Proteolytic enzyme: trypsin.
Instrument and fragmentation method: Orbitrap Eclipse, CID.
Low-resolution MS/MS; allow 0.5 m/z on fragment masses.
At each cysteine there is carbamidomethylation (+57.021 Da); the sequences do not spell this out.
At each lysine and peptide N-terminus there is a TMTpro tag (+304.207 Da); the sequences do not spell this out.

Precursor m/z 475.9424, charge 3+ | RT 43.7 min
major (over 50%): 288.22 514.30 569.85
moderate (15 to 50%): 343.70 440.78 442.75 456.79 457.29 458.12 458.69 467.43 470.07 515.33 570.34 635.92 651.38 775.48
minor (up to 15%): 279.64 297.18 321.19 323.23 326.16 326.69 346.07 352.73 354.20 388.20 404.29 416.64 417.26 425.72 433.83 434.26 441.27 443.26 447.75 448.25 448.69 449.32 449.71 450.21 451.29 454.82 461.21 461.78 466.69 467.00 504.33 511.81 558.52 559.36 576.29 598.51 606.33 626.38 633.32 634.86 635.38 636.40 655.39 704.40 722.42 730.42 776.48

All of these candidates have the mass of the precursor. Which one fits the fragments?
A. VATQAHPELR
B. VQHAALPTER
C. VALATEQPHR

The peptide is VATQAHPELR (A). Per candidate, the matched b and y ions number 15 for A, 5 for B and 3 for C.

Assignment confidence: 0.99
Fragment assignments:
288.22  y2
326.16  y5++
404.29  b1
417.26  y3
425.72  y7++
456.79  b6++
470.07  prec-H2O+++
511.81  y9++
514.30  y4
515.33  y4 isotope
569.85  b8++
576.29  b3
626.38  b9++
651.38  y5
704.40  b4
722.42  y6
775.48  b5
776.48  b5 isotope